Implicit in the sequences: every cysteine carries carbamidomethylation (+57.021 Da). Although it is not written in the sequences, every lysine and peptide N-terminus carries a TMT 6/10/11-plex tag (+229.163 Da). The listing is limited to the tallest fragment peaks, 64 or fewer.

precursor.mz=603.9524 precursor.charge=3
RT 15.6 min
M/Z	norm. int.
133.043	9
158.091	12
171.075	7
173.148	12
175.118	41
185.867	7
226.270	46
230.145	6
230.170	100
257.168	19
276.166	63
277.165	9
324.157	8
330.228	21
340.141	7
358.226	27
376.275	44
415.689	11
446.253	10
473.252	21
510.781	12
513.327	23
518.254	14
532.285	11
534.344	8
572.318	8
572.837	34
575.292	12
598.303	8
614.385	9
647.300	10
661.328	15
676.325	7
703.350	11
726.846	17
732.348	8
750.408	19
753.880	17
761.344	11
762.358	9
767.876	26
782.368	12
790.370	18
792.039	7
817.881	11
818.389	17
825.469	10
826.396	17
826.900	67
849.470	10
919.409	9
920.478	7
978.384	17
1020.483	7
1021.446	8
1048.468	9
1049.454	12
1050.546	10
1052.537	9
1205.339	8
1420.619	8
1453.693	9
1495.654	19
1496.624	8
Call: GACENCGAM(ox)THK
Chance of being right: 99%
Modified residues: oxidation on M9
Molecular formula: C66[13C]8H122N20[15N]2O24S3
Error: -1.1 ppm
Bonds covered: 9 of 11
Fragment matches: y(1) 376.275, y(2) 513.327, y(2) 2+ 257.168, y(3) 614.385, b(2) 358.226, b(3) 518.254, b(4) 647.300, b(5) 761.344, b(7) 978.384, b(8) 1049.454, y(6)-CH4SO 825.469, a(2) 330.228, imm. C(cam) 133.043, intact tag 230.170

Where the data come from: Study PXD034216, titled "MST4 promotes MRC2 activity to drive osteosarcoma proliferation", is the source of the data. Species: Homo sapiens. Sample conditions: strain: SaOS-2; material: osteosarcoma cells; tmt mix: MST4 overexpression and empty vector control, three replicates each. Enzyme: trypsin. Precursors were fragmented using HCD; instrument: Orbitrap Fusion.